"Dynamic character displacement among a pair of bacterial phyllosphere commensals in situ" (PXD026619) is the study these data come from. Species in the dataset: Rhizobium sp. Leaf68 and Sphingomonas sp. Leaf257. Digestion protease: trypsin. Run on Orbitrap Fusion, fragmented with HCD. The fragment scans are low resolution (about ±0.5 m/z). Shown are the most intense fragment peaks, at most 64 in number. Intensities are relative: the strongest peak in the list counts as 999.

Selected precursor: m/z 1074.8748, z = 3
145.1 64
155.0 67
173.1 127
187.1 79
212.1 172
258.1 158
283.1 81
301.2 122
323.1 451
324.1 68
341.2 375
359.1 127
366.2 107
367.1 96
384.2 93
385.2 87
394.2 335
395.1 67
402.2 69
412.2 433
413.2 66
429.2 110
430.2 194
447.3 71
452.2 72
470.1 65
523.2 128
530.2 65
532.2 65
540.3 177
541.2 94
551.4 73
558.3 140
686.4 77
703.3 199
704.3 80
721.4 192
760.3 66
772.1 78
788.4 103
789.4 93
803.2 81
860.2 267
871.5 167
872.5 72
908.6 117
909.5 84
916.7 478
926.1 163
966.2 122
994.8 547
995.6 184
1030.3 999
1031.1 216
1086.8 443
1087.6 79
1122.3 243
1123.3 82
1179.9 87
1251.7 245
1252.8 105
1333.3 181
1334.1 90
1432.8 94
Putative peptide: EGATAQYGSDAIAGVLNYGLREDQGIEIVGR
Reliability: 99%
Other contenders: -
Precursor mass error: +2.3 ppm; Explained intensity: 61%; Bonds covered: 17 of 30
Ions assigned: b2 at 187.1; b3 at 258.1; b4-H2O at 341.2; b4 at 359.1; a5 at 402.2; b5-H2O at 412.2; b5-H2O 13C at 413.2; b5 at 430.2; a6 at 530.2; b6-H2O at 540.3; b6 at 558.3; y6 at 686.4; b7-H2O at 703.3; y13 2+ or b7 at 721.4; b8-H2O at 760.3; y14 2+ at 803.2; y15 2+ at 860.2; y8 at 871.5; y8 13C at 872.5; y16 2+ at 916.7; y17 2+ at 966.2; y18 2+ at 994.8; y19 2+ at 1030.3; y20 2+ at 1086.8; y21 2+ at 1122.3; y22 2+ at 1179.9; y24 2+ at 1251.7; y25 2+ at 1333.3; y27 2+ at 1432.8